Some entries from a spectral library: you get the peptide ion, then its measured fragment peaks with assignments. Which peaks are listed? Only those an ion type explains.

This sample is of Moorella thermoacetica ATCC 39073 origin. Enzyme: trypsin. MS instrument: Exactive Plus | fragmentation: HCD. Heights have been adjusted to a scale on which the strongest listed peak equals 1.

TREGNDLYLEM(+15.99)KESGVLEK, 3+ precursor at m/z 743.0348
215.139[0.10] int(LE-CO)
243.134[0.13] int(LE)
258.145[0.36] y2-H2O
276.159[0.23] y2
277.156[0.08] int(LY)
389.240[0.25] y3
475.222[0.11] b8 2+
486.772[0.10] y9-CH4SO 2+
518.772[0.17] y9 2+
545.329[0.08] y5
632.365[0.26] y6
673.290[0.88] b6
721.704[0.86] precursor-CH4SO 3+
737.037[0.08] precursor-H2O 3+
761.402[0.44] y7
786.375[0.79] b7
870.393[0.08] b15 2+
889.503[0.30] y8
921.442[0.21] a8
949.438[1.00] b8
972.538[0.21] y9-CH4SO
1034.528[0.17] a9
1036.536[0.17] y9
1062.523[0.42] b9
1101.582[0.20] y10-CH4SO
1191.567[0.43] b10
1214.665[0.11] y11-CH4SO
1274.597[0.09] b11-CH4SO
1278.664[0.10] y11
1338.600[0.10] b11
Posterior probability: 99%

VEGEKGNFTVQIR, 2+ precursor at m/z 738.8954
102.055[0.10] immonium E
120.081[0.08] immonium F
158.092[0.06] y1-NH3
175.119[0.56] y1
187.071[0.09] int(EG)
201.123[0.46] a2
214.156[0.09] int(QI-CO)
229.118[0.49] b2
242.149[0.08] int(QI)
286.139[0.22] b3
288.204[0.09] y2
315.166[0.06] int(GEK)
387.188[0.09] a4
415.182[0.12] b4
416.263[0.14] y3
515.332[0.12] y4
531.807[0.36] y9 2+
600.298[0.06] b6
624.840[0.34] y11 2+
680.358[0.10] y12-H2O 2+
689.358[0.19] y12 2+
729.895[0.07] precursor-H2O 2+
730.384[0.18] precursor-NH3 2+
763.446[0.21] y6
877.492[0.18] y7
934.510[1.00] y8
1062.605[0.26] y9
1191.662[0.06] y10
Posterior probability: 99%